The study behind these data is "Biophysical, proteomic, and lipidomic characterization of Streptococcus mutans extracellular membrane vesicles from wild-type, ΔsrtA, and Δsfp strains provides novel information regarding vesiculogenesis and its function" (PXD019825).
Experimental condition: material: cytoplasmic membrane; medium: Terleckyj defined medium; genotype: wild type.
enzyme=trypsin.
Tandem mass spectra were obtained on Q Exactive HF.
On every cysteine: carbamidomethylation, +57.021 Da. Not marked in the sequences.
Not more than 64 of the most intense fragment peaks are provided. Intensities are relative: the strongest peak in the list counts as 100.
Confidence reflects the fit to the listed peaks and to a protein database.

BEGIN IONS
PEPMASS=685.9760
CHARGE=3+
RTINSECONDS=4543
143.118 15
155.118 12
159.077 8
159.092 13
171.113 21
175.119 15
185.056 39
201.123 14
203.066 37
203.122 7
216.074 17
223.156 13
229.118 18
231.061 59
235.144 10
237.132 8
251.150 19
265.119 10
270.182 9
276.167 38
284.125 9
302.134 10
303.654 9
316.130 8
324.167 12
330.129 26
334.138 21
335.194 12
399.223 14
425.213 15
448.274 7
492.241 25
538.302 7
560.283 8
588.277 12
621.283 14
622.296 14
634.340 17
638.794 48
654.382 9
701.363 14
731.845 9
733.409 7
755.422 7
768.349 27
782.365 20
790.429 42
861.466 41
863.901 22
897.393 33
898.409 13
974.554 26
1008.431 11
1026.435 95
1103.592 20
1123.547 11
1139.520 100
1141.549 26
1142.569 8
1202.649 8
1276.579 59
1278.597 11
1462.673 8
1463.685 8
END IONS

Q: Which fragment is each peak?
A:
mz,ion
175.119,y1
276.167,y2
492.241,y4
621.283,y5
768.349,y6
897.393,y7
1026.435,y8
1139.520,y9
1276.579,y10
638.794,y10++
1462.673,y12
731.845,y12++
782.365,y13++
863.901,y14++
231.061,b2
330.129,b3
1008.431,y8-H2O
203.066,a2
302.134,a3
223.156,internal-HL-CO
237.132,internal-VH
251.150,internal-HL
265.119,internal-YT
324.167,internal-SVH
425.213,internal-TSVH
1463.685,y12 13C

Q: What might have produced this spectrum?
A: DDVYTSVHLEEFESETR - near certain
Looks chimeric with: AVVELAGVADITSK (2+, m/z 686.89): b2 171.113, b3 270.182, y3 335.194, b4 399.223, y4 448.274, y6 634.340, y7 733.409, y8 790.429, y9 861.466, y10 974.554, y11 1103.592